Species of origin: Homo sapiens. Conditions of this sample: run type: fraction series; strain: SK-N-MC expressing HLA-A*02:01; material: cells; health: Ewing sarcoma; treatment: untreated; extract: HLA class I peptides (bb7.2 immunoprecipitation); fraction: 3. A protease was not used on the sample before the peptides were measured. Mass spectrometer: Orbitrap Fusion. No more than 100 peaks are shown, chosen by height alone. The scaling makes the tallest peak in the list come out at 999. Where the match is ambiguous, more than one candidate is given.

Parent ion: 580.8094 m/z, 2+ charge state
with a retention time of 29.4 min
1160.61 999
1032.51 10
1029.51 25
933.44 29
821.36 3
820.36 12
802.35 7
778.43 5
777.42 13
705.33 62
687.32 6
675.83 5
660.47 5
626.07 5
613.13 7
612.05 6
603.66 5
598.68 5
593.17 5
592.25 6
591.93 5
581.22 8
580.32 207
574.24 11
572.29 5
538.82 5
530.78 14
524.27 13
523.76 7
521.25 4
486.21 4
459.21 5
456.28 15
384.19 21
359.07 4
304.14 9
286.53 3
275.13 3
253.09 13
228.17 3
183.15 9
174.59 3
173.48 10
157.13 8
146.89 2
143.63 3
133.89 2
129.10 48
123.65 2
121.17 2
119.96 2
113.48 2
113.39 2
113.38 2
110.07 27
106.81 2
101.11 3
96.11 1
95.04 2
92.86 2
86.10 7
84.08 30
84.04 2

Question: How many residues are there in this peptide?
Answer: A total of 10 residues.

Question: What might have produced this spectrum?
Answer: KVLDPSHHDI - almost certain

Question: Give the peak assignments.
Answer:
y_3: 384.19
y_4: 521.25
y_6: 705.33
y_7: 820.36
y_8: 933.44
y_9: 1032.51
b_2: 228.17
b_4: 456.28
b_7: 777.42
b_9: 1029.51
y_6-H2O: 687.32
y_7-H2O: 802.35
a_1: 101.11
prec-NH3++: 572.29
prec: 1160.61
Imm-K-NH3: 84.08
Imm-L/I: 86.10
Imm-H: 110.07
b_7 isotope: 778.43
y_7 isotope: 821.36

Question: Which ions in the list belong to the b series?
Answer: b2, b4, b7 and b9.

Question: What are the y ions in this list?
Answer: y3, y4, y6, y7, y8 and y9.

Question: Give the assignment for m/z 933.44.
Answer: m/z 933.44 is labelled y_8, which refers to the last 8 residues (LDPSHHDI), charge 1+.

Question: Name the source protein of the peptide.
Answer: Non-receptor tyrosine-protein kinase TYK2 (TYK2, P29597), residues 642 to 651.